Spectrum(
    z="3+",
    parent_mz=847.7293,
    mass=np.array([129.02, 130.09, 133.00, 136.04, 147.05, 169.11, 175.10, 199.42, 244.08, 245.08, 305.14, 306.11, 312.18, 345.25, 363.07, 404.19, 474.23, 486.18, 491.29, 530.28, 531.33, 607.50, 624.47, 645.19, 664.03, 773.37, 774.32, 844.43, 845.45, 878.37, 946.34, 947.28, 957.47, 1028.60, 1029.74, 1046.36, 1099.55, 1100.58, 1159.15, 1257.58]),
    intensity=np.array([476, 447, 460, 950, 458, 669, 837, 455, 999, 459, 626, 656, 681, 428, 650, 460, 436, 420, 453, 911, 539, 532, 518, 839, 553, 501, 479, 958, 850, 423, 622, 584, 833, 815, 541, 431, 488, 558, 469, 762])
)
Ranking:
#1 VGSC(cam)PTDGDGPVAAGTAALAQDAFHR	confident
Molecular formula: C106H165N33O38S; Theoretical neutral mass: 2540.1714 Da; Precursor mass error: -2.1 ppm; Intensity explained: 46%; Backbone bonds with an ion: 14 of 25; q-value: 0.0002; Neutral mass: 2540.166 Da
Ion assignments: a2 129.02 | y1 175.10 | b3 244.08 | y2 312.18 | b4 404.19 | y4 530.28 | b13 2+ 607.50 | y5 645.19 | y6 773.37 | y7 844.43 | b10 946.34 | y8 957.47 | y9 1028.60 | y9 13C 1029.74 | y10 1099.55 | y12 1257.58

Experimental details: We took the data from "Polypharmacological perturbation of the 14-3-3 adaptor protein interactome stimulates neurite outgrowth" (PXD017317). Organism of origin: Rattus norvegicus. Recorded for this sample: material: cortical neuron lysate; time: 7 days in vitro; extract: GST-14-3-3 epsilon pull-down. The proteins underwent trypsin digestion. MS/MS acquired on Orbitrap Fusion. The fragment scans are low resolution (about ±0.5 m/z).